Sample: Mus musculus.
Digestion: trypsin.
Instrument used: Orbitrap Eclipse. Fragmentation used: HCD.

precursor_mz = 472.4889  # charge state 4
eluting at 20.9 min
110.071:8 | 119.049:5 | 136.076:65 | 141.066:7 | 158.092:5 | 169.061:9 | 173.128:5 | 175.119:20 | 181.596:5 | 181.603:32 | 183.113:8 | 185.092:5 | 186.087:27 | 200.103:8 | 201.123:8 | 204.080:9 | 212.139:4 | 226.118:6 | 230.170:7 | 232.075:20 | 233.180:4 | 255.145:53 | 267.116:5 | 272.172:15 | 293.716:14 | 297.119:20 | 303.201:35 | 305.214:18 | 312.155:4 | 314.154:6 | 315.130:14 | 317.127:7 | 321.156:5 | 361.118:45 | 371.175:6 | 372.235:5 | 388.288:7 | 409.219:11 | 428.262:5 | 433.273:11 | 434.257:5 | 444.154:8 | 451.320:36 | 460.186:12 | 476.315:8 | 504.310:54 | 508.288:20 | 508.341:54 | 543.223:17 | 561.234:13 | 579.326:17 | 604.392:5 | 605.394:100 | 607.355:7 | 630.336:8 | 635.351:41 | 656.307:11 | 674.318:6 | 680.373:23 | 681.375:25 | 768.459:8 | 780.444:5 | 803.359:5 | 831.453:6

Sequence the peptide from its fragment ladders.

Neutral mass 1885.926 Da (precursor m/z 472.4889, 4+).

y ions, from the C-terminus, starting at water plus a proton (19.018):
y1 451.320: +432.302 = K(+304.21)
y2 508.341: +57.021 = G
y3 605.394: +97.053 = P
y4 768.459: +163.065 = Y
How far from the last y ion to MH+? 1118.47 = a gap, left open

b-ion series, N-terminus onward, starting at 1.007 (a proton):
b2 232.075: +231.068 = a gap (could be A + C(+57.02), in either order)
b3 361.118: +129.043 = E
b4 460.186: +99.068 = V
b5 561.234: +101.048 = T
b6 674.318: +113.084 = L/I
b7 803.359: +129.041 = E

The complement of y 768.459 lies 316.12 from b 803.359: a gap (could be C(+57.02) + R, in either order)

Combined: [231.068 Da]EVTLE[316.12 Da]YPGK(tmtpro). These steps give only the mass of each gap. I and L are not distinguished.

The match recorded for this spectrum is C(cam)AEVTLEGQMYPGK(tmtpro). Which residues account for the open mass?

Gap 231.068 -> C(cam)A (231.068)
Gap 316.12 -> GQM (316.121)
Whole peptide: calculated 1885.924 Da, measured 1885.926.

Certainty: almost certain, 99%
Fragment matches:
mz,ion
605.394,y3+
136.076,immonium Y
508.341,y2+
361.118,b3+
451.320,y1+
303.201,y3++
186.087,internal GQ
297.119,internal EGQ-H2O
232.075,b2+
305.214,tag ion
543.223,b5-H2O+
315.130,internal EGQ
561.234,b5+
460.186,b4+
656.307,b6-H2O+
204.080,a2+
201.123,internal VT
768.459,y4+
183.113,internal VT-H2O
317.127,internal GQM
674.318,b6+
173.128,internal VT-CO
158.092,internal GQ-CO
803.359,b7+